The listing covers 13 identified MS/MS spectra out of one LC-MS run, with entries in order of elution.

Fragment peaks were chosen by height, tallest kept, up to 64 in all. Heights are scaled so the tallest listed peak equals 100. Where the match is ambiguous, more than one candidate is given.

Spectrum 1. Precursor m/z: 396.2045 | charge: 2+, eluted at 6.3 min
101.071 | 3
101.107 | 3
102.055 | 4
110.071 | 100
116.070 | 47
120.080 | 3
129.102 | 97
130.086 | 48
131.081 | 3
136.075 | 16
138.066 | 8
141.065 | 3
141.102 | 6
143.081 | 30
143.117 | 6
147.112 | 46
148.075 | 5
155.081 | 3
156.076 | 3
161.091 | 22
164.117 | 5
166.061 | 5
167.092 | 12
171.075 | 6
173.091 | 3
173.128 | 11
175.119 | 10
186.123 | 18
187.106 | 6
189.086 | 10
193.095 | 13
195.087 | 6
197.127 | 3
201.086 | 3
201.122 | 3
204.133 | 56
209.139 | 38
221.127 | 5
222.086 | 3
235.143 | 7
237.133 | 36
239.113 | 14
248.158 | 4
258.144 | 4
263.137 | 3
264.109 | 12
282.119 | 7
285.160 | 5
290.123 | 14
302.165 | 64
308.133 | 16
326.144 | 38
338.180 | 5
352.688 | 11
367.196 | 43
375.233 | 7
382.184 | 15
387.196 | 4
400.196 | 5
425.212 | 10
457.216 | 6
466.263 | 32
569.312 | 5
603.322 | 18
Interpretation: STHVYGK
Probability correct: 0.99
PTMs: none | Mass error: -3.7 ppm
Peak identities:
- 101.107: immonium K
- 110.071: immonium H
- 129.102: y1-H2O
- 130.086: y1-NH3
- 136.075: immonium Y
- 147.112: y1
- 161.091: a2
- 171.075: b2-H2O
- 186.123: y2-H2O
- 187.106: y2-NH3
- 189.086: b2
- 204.133: y2
- 209.139: int(HV-CO)
- 235.143: int(VY-CO)
- 237.133: int(HV)
- 239.113: int(TH)
- 263.137: int(VY)
- 302.165: y5²⁺
- 308.133: b3-H2O
- 326.144: b3
- 338.180: int(THV)
- 352.688: y6²⁺
- 367.196: y3
- 387.196: precursor-H2O²⁺
- 400.196: int(HVY)
- 425.212: b4
- 457.216: int(HVYG)
- 466.263: y4
- 603.322: y5

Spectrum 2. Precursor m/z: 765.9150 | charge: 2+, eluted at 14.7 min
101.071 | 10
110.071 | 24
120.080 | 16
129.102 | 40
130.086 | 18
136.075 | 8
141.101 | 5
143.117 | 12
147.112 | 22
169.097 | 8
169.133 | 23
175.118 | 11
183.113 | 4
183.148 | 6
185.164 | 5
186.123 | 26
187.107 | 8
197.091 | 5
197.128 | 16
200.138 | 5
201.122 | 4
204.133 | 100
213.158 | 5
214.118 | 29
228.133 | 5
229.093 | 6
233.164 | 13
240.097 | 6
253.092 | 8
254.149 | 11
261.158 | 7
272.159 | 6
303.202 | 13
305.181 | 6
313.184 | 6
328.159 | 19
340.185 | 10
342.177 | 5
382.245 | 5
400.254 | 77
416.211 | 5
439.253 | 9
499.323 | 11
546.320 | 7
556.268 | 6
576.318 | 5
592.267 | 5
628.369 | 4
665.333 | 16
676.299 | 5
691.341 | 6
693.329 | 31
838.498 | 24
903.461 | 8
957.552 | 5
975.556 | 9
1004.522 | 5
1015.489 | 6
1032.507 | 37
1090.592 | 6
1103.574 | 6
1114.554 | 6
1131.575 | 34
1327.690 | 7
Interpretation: VNNLDHPIEVPVGK
Probability correct: 0.99
PTMs: none | Mass error: -3.1 ppm
Peak identities:
- 110.071: immonium H
- 129.102: y1-H2O
- 130.086: y1-NH3
- 147.112: y1
- 169.133: int(VP-CO)
- 186.123: a2
- 187.107: y2-NH3
- 197.091: b2-NH3
- 197.128: int(VP)
- 200.138: int(NL-CO)
- 204.133: y2
- 214.118: b2
- 228.133: int(NL)
- 229.093: int(NN)
- 253.092: int(DH)
- 254.149: int(PVG)
- 303.202: y3
- 328.159: b3
- 340.185: int(PIE)
- 342.177: int(NNL)
- 382.245: y4-H2O
- 400.254: y4
- 439.253: int(PIEV)
- 499.323: y5
- 556.268: b5
- 628.369: y6
- 665.333: a6
- 676.299: b6-NH3
- 693.329: b6
- 838.498: y8
- 903.461: b8
- 957.552: y9-H2O
- 975.556: y9
- 1015.489: b9-NH3
- 1032.507: b9
- 1090.592: y10
- 1103.574: a10
- 1114.554: b10-NH3
- 1131.575: b10
- 1327.690: b12

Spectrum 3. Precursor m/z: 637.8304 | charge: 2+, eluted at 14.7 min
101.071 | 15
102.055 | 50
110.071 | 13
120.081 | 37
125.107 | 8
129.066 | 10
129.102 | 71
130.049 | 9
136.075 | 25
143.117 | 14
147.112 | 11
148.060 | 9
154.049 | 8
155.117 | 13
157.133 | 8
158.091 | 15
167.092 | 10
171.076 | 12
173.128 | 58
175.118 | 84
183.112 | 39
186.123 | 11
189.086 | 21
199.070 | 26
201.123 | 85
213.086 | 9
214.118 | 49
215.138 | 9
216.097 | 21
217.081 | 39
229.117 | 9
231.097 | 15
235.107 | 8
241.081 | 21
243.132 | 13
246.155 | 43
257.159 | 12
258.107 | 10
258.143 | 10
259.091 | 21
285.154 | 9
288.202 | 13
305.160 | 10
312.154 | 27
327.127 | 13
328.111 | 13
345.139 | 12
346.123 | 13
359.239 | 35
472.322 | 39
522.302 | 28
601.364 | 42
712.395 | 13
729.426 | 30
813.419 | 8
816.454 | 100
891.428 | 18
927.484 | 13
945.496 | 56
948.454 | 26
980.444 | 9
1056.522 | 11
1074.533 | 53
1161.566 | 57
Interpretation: LSEESQELLAR
Probability correct: 0.99
PTMs: none | Mass error: -4.0 ppm
Peak identities:
- 101.071: immonium Q
- 102.055: immonium E
- 158.091: y1-NH3
- 173.128: a2
- 175.118: y1
- 183.112: b2-H2O
- 189.086: int(SE-CO)
- 199.070: int(SE-H2O)
- 201.123: b2
- 215.138: int(EL-CO)
- 216.097: int(SQ)
- 217.081: int(SE)
- 231.097: int(EE-CO)
- 241.081: int(EE-H2O)
- 243.132: int(EL)
- 246.155: y2
- 258.107: int(QE)
- 259.091: int(EE)
- 312.154: b3-H2O
- 327.127: int(ESQ-H2O)
- 328.111: int(SEE-H2O)
- 345.139: int(ESQ)
- 346.123: int(SEE)
- 359.239: y3
- 472.322: y4
- 601.364: y5
- 712.395: y6-NH3
- 729.426: y6
- 816.454: y7
- 927.484: y8-H2O
- 945.496: y8
- 1056.522: y9-H2O
- 1074.533: y9
- 1161.566: y10

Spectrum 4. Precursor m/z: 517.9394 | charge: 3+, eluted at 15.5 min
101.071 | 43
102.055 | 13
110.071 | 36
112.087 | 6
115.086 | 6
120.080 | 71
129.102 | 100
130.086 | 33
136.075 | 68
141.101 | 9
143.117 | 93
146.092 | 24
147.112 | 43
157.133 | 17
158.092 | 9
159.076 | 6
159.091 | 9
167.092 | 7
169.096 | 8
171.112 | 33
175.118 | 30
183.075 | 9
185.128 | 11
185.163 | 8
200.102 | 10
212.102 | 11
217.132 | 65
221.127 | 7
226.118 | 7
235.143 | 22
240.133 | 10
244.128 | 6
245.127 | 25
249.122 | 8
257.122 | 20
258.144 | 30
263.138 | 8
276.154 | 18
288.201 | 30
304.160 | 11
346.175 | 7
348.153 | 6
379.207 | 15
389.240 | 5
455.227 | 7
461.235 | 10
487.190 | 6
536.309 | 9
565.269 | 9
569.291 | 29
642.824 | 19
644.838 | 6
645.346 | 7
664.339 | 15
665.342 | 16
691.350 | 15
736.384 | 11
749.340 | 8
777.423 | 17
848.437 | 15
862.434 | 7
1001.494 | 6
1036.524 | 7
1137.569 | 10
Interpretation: VAPFTGDKAEFIEK
Probability correct: 0.99
PTMs: none | Mass error: -1.1 ppm
Peak identities:
- 102.055: immonium E
- 120.080: immonium F
- 129.102: y1-H2O
- 130.086: y1-NH3
- 143.117: a2
- 147.112: y1
- 171.112: b2
- 258.144: y2-H2O
- 276.154: y2
- 346.175: int(PFT)
- 348.153: int(AEF)
- 389.240: y3
- 461.235: y12³⁺
- 536.309: y4
- 569.291: y10²⁺
- 642.824: y11²⁺
- 665.342: y5
- 691.350: y12²⁺
- 736.384: y6
- 1036.524: y9
- 1137.569: y10

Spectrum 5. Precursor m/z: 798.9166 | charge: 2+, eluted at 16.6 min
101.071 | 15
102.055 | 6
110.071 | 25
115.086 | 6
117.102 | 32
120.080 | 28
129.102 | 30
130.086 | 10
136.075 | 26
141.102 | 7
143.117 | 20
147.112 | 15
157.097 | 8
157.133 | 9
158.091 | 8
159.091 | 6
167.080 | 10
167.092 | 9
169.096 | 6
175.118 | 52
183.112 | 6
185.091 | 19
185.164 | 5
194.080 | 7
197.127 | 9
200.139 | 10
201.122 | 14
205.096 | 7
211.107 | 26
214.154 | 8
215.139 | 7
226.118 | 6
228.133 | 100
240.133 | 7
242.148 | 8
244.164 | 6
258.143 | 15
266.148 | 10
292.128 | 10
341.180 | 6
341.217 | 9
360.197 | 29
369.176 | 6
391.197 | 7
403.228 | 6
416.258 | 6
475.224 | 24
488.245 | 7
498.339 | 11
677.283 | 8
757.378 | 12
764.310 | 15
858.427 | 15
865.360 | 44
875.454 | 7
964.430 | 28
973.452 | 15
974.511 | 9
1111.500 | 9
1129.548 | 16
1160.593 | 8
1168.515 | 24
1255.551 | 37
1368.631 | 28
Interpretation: AIPSVGVDTPEDLQR
Probability correct: 0.90
PTMs: none | Mass error: +2.0 ppm
Peak identities:
- 101.071: immonium Q
- 102.055: immonium E
- 157.133: a2
- 158.091: y1-NH3
- 175.118: y1
- 416.258: y3
- 757.378: y6
- 858.427: y7
- 973.452: y8
- 1129.548: y10
Another precursor seems to contribute: VQLSGFVTSSDDANR (2+), giving b2 228.133, b3 341.217, y3 360.197, y4 475.224, y6 677.283, y7 764.310, y8 865.360, y9 964.430, y10 1111.500, y11 1168.515, y12 1255.551, y13 1368.631

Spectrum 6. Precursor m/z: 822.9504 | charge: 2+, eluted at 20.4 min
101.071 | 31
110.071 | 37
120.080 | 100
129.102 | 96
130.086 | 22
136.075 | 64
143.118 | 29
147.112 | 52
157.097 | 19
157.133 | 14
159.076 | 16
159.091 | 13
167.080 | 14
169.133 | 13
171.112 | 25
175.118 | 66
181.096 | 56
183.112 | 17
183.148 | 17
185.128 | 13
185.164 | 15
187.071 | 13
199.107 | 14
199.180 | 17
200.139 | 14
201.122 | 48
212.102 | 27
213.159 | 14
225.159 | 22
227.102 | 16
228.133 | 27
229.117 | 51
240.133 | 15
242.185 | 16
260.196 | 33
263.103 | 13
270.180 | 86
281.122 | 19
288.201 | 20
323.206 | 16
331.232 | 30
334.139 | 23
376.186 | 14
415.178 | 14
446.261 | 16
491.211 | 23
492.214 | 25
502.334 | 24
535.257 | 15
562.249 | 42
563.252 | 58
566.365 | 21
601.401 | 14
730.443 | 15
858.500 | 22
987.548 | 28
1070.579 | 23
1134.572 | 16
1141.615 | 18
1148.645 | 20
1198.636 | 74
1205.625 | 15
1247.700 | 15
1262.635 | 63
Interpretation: VGIIGAM(ox)EQEVTLLR
Probability correct: 0.99
PTMs: oxidation on M7 | Mass error: -3.3 ppm
Peak identities:
- 101.071: immonium Q
- 129.102: a2
- 157.097: b2
- 175.118: y1
- 242.185: a3
- 270.180: b3
- 288.201: y2
- 502.334: y4
- 601.401: y5
- 730.443: y6
- 858.500: y7
- 987.548: y8
- 1070.579: y9-CH4SO
- 1134.572: y9
- 1141.615: y10-CH4SO
- 1198.636: y11-CH4SO
- 1205.625: y10
- 1262.635: y11

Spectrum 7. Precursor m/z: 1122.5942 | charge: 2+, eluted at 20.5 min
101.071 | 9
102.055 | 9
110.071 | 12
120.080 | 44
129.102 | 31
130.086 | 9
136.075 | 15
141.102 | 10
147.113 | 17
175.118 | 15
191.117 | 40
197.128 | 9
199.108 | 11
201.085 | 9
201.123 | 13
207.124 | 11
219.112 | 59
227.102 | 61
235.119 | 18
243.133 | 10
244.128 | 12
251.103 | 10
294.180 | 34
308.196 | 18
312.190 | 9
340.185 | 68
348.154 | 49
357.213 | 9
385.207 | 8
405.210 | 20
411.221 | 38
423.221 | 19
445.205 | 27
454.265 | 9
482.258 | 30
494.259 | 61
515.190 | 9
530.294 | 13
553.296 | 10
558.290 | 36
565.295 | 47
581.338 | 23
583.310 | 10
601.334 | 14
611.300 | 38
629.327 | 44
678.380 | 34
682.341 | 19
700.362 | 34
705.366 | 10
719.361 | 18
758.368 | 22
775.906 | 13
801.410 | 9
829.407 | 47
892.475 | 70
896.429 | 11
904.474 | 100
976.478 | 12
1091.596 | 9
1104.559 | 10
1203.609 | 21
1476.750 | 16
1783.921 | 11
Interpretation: AFELPPLPYAHDALQPHISK
Probability correct: 0.90
PTMs: none | Mass error: -0.0 ppm
Peak identities:
- 101.071: immonium Q
- 102.055: immonium E
- 110.071: immonium H
- 120.080: immonium F
- 129.102: y1-H2O
- 130.086: y1-NH3
- 136.075: immonium Y
- 147.113: y1
- 191.117: a2
- 219.112: b2
- 308.196: int(LPP)
- 340.185: int(ELP)
- 348.154: b3
- 530.294: a5
- 558.290: b5
- 581.338: y5
- 892.475: y16²⁺
- 1476.750: y13

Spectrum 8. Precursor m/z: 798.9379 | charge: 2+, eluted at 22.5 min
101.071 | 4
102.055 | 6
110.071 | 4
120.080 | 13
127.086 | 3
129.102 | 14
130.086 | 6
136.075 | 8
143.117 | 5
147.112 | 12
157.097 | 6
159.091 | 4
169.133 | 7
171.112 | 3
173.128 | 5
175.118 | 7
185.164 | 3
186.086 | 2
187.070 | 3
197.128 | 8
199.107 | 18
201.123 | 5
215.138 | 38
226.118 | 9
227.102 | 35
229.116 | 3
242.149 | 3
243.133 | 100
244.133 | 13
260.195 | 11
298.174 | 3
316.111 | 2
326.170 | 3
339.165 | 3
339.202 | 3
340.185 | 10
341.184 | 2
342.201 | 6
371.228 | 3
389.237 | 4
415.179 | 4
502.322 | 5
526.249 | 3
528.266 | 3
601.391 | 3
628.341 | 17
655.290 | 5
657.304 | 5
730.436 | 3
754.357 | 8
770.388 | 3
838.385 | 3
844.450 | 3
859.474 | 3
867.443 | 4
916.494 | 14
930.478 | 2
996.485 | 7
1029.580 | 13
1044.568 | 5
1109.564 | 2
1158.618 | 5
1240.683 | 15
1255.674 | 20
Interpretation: IEVPEIGEEVIEIK
Probability correct: 0.99
PTMs: none | Mass error: -2.9 ppm
Peak identities:
- 102.055: immonium E
- 129.102: y1-H2O
- 130.086: y1-NH3
- 143.117: int(IG-CO)
- 147.112: y1
- 169.133: int(VP-CO)
- 171.112: int(IG)
- 187.070: int(GE)
- 197.128: int(VP)
- 199.107: int(PE-CO)
- 201.123: int(EV-CO)
- 215.138: a2
- 227.102: int(PE)
- 229.116: int(EV)
- 243.133: b2
- 260.195: y2
- 316.111: int(GEE)
- 326.170: int(EVP)
- 340.185: int(PEI)
- 342.201: b3
- 371.228: y3-H2O
- 389.237: y3
- 415.179: int(GEEV)
- 502.322: y4
- 526.249: int(PEIGE)
- 601.391: y5
- 628.341: y11²⁺
- 655.290: int(PEIGEE)
- 730.436: y6
- 859.474: y7
- 867.443: b8
- 916.494: y8
- 996.485: b9
- 1029.580: y9
- 1158.618: y10
- 1255.674: y11

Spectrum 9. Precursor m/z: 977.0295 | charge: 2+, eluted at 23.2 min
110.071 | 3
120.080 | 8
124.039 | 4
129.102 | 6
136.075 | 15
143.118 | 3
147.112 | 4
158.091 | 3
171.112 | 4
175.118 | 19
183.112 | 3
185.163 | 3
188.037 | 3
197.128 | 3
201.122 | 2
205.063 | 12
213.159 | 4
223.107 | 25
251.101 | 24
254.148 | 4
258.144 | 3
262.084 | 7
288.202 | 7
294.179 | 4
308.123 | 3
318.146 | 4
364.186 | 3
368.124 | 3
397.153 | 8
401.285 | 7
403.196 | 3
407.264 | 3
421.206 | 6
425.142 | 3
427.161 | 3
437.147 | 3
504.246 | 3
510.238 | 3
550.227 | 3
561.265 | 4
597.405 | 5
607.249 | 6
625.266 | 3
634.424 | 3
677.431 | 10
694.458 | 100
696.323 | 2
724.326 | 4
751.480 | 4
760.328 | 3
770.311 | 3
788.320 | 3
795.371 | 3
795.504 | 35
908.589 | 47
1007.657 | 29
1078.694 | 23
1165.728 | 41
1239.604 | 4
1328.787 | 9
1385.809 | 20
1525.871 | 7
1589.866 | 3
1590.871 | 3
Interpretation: SYIGM(ox)GYSAVLTPPVILR
Probability correct: 0.99
PTMs: oxidation on M5 | Mass error: +0.2 ppm
Peak identities:
- 136.075: immonium Y
- 143.118: int(IG-CO)
- 158.091: y1-NH3
- 171.112: int(IG)
- 175.118: y1
- 185.163: int(VL-CO)
- 197.128: int(PV)
- 205.063: int(GM(ox))
- 213.159: int(VL)
- 223.107: a2
- 251.101: b2
- 258.144: int(SAV)
- 262.084: int(GM(ox)G)
- 288.202: y2
- 294.179: int(PPV)
- 308.123: int(GYS)
- 318.146: int(IGM(ox))
- 364.186: b3
- 368.124: int(M(ox)GY)
- 401.285: y3
- 403.196: b4-H2O
- 407.264: int(PPVI)
- 421.206: b4
- 504.246: b5-CH4SO
- 550.227: b5-H2O
- 561.265: b6-CH4SO
- 597.405: y5
- 607.249: b6-H2O
- 625.266: b6
- 677.431: y6-NH3
- 694.458: y6
- 724.326: b7-CH4SO
- 760.328: a7
- 770.311: b7-H2O
- 788.320: b7
- 795.504: y7
- 908.589: y8
- 1007.657: y9
- 1078.694: y10
- 1165.728: y11
- 1328.787: y12
- 1385.809: y13
- 1525.871: y15-CH4SO
- 1589.866: y15
- 1590.871: y15+i

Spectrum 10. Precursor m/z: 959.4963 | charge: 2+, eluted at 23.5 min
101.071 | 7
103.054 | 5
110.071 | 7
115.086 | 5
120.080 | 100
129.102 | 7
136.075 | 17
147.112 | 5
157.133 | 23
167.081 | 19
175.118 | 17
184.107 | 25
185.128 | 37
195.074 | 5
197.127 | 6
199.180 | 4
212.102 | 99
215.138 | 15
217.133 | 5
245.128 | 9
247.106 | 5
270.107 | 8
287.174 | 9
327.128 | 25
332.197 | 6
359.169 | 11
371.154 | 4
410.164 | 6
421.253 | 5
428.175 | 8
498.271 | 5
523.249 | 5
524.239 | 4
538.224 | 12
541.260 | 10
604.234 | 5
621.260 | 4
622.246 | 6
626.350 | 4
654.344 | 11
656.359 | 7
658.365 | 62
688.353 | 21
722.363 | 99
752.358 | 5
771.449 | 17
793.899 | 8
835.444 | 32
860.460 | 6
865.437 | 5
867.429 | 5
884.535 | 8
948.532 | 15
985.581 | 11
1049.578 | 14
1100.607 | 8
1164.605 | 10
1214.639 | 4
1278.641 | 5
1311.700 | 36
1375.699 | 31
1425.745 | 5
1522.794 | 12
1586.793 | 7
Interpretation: ALFPNPNDTLLPGM(ox)FVR
Probability correct: 0.98
PTMs: oxidation on M14 | Mass error: -2.0 ppm
Peak identities:
- 120.080: immonium F
- 157.133: a2
- 175.118: y1
- 184.107: int(PN-CO)
- 185.128: b2
- 197.127: int(TL-H2O)
- 212.102: int(PN)
- 215.138: int(TL)
- 217.133: int(FP-CO)
- 245.128: int(FP)
- 327.128: int(PND)
- 332.197: b3
- 359.169: int(FPN)
- 421.253: y3
- 428.175: int(PNDT)
- 538.224: int(PNPND)
- 541.260: int(PNDTL)
- 654.344: int(PNDTLL)
- 658.365: y6-CH4SO
- 688.353: y12²⁺
- 722.363: y6
- 771.449: y7-CH4SO
- 793.899: y14²⁺
- 835.444: y7
- 867.429: y15²⁺
- 884.535: y8-CH4SO
- 948.532: y8
- 985.581: y9-CH4SO
- 1049.578: y9
- 1100.607: y10-CH4SO
- 1164.605: y10
- 1278.641: y11
- 1311.700: y12-CH4SO
- 1375.699: y12
- 1425.745: y13-CH4SO
- 1522.794: y14-CH4SO
- 1586.793: y14

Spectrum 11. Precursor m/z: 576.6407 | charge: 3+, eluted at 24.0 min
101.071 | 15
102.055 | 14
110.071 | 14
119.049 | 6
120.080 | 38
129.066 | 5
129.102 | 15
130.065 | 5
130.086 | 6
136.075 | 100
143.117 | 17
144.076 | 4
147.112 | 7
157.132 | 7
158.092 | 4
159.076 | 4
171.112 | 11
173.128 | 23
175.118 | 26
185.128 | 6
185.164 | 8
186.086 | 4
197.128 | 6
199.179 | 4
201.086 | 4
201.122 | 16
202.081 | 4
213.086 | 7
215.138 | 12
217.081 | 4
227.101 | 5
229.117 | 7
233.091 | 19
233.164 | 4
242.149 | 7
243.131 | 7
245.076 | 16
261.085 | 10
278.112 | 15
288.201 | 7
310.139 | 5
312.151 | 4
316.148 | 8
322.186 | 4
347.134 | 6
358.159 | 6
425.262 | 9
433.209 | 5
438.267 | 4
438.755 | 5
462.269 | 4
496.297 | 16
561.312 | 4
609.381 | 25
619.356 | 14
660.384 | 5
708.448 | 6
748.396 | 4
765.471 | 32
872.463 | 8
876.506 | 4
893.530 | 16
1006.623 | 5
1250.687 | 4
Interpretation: YNSLDELQGVLAHIR
Probability correct: 0.99
PTMs: none | Mass error: +0.0 ppm
Peak identities:
- 101.071: immonium Q
- 102.055: immonium E
- 110.071: immonium H
- 136.075: immonium Y
- 157.132: int(LA-CO)
- 158.092: y1-NH3
- 173.128: int(SL-CO)
- 175.118: y1
- 185.128: int(LA)
- 186.086: int(QG)
- 201.122: int(SL)
- 202.081: int(NS)
- 215.138: int(EL-CO)
- 217.081: int(DE-CO)
- 229.117: int(LD)
- 242.149: int(LQ)
- 243.131: int(EL)
- 245.076: int(DE)
- 261.085: b2-NH3
- 278.112: b2
- 288.201: y2
- 316.148: int(SLD)
- 322.186: int(LAH)
- 347.134: b3-H2O
- 358.159: int(LDE)
- 425.262: y3
- 438.755: y8-NH3²⁺
- 496.297: y4
- 609.381: y5
- 708.448: y6
- 765.471: y7
- 876.506: y8-NH3
- 893.530: y8
- 1006.623: y9
- 1250.687: y11

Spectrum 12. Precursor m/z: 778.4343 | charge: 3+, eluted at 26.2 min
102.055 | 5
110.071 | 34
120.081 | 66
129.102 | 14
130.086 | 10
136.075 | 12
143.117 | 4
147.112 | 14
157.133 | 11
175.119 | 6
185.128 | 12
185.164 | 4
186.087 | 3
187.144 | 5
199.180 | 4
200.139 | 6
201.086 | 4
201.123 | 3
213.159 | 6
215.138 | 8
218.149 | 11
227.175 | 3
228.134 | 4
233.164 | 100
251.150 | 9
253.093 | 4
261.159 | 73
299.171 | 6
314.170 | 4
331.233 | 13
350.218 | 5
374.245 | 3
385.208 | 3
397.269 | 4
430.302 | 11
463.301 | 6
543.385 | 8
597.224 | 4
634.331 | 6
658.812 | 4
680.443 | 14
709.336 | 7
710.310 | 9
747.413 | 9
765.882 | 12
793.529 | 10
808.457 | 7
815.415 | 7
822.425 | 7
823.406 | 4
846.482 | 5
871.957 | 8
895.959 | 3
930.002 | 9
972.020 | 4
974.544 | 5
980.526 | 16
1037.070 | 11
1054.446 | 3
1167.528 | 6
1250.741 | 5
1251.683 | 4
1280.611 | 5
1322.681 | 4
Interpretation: IFITGGEHDLTENIIHLVLAK
Probability correct: 0.99
PTMs: none | Mass error: +0.9 ppm
Peak identities:
- 102.055: immonium E
- 110.071: immonium H
- 120.081: immonium F
- 129.102: y1-H2O
- 130.086: y1-NH3
- 147.112: y1
- 157.133: int(LA-CO)
- 185.128: int(LA)
- 185.164: int(LV-CO)
- 187.144: int(IT-CO)
- 199.180: int(II-CO)
- 200.139: y2-H2O
- 201.123: y2-NH3
- 213.159: int(LV)
- 215.138: int(IT)
- 218.149: y2
- 227.175: int(II)
- 228.134: int(NI)
- 233.164: a2
- 251.150: int(IH)
- 253.093: int(HD)
- 261.159: b2
- 331.233: y3
- 350.218: int(HLV)
- 374.245: b3
- 397.269: y7²⁺
- 430.302: y4
- 463.301: int(IHLV)
- 543.385: y5
- 680.443: y6
- 793.529: y7
- 808.457: y14²⁺
- 895.959: b16²⁺
- 930.002: y17²⁺
- 972.020: y18-NH3²⁺
- 980.526: y18²⁺
- 1037.070: y19²⁺
- 1250.741: y11

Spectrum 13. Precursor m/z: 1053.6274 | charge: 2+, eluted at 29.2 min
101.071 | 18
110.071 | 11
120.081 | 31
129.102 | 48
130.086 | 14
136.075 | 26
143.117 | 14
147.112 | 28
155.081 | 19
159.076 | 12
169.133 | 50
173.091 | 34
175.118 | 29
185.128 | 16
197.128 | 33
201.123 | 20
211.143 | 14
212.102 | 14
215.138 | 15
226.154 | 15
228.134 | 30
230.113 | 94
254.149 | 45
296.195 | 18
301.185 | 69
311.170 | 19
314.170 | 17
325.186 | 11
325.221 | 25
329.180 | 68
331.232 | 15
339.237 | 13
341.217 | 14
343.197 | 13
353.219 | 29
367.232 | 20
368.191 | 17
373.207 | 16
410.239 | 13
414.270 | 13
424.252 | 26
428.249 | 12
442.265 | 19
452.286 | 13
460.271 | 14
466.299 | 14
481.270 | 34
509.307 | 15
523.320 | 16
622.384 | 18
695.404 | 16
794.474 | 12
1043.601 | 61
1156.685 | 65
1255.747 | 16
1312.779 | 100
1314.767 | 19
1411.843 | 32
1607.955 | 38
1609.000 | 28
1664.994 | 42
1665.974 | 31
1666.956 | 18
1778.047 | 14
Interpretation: TAGVLGPVVGVIGTLQALEAIK
Probability correct: 0.99
PTMs: none | Mass error: -2.7 ppm
Peak identities:
- 101.071: immonium Q
- 129.102: y1-H2O
- 130.086: y1-NH3
- 147.112: y1
- 155.081: b2-H2O
- 159.076: int(GT)
- 169.133: int(PV-CO)
- 173.091: b2
- 185.128: int(AL)
- 197.128: int(PV)
- 212.102: b3-H2O
- 215.138: int(TL)
- 228.134: int(AGV)
- 230.113: b3
- 254.149: int(GPV)
- 296.195: int(PVV)
- 301.185: a4
- 311.170: b4-H2O
- 314.170: int(ALE)
- 325.186: int(TLQ-H2O)
- 329.180: b4
- 331.232: y3
- 341.217: int(AGVL)
- 343.197: int(TLQ)
- 353.219: int(GPVV)
- 367.232: int(VLGP)
- 414.270: a5
- 424.252: b5-H2O
- 442.265: b5
- 452.286: int(PVVGV)
- 460.271: y4
- 481.270: b6-H2O
- 695.404: b8
- 794.474: b9
- 1043.601: y10
- 1156.685: y11
- 1255.747: y12
- 1312.779: y13
- 1411.843: y14
- 1607.955: y16
- 1664.994: y17
- 1778.047: y18

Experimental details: The peptides result from digestion with trypsin. Precursors were fragmented using HCD; instrument: Q Exactive HF.